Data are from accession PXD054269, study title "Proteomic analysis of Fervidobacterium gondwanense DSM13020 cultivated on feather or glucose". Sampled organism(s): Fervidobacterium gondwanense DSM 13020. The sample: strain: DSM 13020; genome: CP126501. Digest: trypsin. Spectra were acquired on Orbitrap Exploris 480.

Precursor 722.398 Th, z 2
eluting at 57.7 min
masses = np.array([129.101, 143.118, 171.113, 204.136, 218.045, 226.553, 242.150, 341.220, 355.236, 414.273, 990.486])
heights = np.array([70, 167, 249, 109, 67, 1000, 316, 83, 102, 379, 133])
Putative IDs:
- AVAVLTNM[Oxidation]DVPLGK - probable
Formula: C63H110N16O20S; Monoisotopic mass: 1442.7803 Da; Share of listed intensity explained: 56%; Protein's organism: Fervidobacterium gondwanense; Observed mass: 1442.781 Da; Stretches of unproven order: A1-V2, T6-V10, P11-L12, G13-K14
Assigned peaks: [(414.273, "y4+"), (242.150, "b3+"), (171.113, "b2+"), (143.118, "a2+"), (990.486, "y9+"), (204.136, "y2+"), (341.220, "b4+"), (129.101, "y1-H2O+")]